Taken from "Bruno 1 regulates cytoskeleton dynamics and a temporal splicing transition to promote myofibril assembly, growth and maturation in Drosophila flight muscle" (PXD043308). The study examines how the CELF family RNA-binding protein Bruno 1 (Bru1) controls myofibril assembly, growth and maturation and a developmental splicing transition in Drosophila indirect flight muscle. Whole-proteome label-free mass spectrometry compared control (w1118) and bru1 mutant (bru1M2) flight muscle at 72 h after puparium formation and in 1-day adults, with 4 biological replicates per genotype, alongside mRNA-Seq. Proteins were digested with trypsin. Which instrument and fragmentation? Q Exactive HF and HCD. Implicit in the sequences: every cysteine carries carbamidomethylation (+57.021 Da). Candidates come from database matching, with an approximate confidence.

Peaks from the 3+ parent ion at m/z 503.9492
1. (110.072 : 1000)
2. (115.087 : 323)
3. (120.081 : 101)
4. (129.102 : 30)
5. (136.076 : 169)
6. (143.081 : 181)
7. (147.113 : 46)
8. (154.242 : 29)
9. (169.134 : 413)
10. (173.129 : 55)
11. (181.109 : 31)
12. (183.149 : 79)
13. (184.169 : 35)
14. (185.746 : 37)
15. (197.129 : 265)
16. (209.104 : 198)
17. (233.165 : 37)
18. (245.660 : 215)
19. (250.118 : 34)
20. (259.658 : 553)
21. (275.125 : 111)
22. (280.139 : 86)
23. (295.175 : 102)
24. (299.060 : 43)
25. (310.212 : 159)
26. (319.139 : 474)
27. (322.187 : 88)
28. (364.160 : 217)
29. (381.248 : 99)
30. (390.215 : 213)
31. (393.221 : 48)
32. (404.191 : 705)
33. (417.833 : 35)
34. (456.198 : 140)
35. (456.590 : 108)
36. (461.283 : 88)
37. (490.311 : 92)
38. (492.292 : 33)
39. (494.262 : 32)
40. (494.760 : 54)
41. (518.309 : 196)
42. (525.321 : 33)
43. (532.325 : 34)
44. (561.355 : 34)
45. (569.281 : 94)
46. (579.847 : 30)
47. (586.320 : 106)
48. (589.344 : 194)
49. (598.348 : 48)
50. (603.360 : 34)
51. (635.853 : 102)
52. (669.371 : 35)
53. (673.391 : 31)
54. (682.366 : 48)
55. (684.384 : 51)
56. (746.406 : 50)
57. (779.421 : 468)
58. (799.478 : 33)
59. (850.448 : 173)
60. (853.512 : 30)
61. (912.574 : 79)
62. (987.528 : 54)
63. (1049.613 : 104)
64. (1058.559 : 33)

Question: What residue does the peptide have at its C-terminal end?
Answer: Tyrosine, i.e. Y.

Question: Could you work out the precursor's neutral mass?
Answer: 1508.826 Da; that is (m/z − 1.00728) times 3.

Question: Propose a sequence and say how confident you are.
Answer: AAPVLAHAPLLHHY
Match confidence: 0.99

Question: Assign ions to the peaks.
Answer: y(2)+ 319.14, y(3)+ 456.20, y(4)+ 569.28, y(5)+ 682.37, y(6)+ 779.42, y(6)++ 390.22, y(7)+ 850.45, y(8)+ 987.53, y(8)++ 494.26, y(9)+ 1058.56, y(10)++ 586.32, y(11)++ 635.85, y(12)++ 684.38, y(12)+++ 456.59, b(2)+ 143.08, a(2)+ 115.09, int(PV-CO) 169.13, int(AH-CO) 181.11, int(PV) 197.13, int(AH) 209.10, int(HH) 275.13, int(AHA) 280.14, int(PVL) 310.21, int(LAH) 322.19, int(APVL) 381.25, int(LAHA) 393.22, int(PLLH) 461.28, int(PVLAH) 518.31, int(PVLAHA) 589.34, int(PLLHH) 598.35, imm H 110.07, imm Y 136.08